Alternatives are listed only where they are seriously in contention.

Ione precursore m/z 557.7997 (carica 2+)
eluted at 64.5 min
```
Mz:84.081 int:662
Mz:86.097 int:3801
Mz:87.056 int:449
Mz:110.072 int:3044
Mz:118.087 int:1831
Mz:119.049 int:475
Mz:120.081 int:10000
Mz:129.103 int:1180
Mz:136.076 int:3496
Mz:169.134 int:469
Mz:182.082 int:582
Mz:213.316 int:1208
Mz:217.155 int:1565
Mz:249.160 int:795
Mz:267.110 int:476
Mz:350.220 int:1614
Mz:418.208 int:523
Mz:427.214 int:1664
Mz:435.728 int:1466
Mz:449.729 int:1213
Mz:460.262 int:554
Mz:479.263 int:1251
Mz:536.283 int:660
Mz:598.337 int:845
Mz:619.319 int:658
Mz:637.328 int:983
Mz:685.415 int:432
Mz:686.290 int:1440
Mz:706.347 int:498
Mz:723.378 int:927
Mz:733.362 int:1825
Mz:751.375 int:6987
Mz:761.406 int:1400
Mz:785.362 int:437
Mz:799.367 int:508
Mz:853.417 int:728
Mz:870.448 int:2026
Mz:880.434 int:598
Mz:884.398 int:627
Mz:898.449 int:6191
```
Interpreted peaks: 86.10 -> imm L/I, 87.06 -> imm N, 110.07 -> imm H, 118.09 -> y1, 120.08 -> imm F, 217.16 -> y2, 267.11 -> internal-HE, 350.22 -> b3, 449.73 -> b8(2+), 479.26 -> b4, 536.28 -> b5, 619.32 -> b6-H2O, 637.33 -> b6, 723.38 -> a7, 733.36 -> b7-H2O, 751.38 -> b7, 870.45 -> a8, 880.43 -> b8-H2O, 898.45 -> b8
Top hit: VLHEGTNFVV
Certainty: confident
Lower-ranked matches: none found
Modified residues: none | Matched intensity: 70% | Backbone bonds with an ion: 7 of 9 | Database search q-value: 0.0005 | Organism: Homo sapiens | Observed mass: 1113.585 Da | Order taken from the database: V1-H3

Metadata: The sample comes from Homo sapiens. The sample: extract: MHC class I immunoprecipitated peptides. No protease digestion was performed before the peptides were measured. MS used: orbitrap.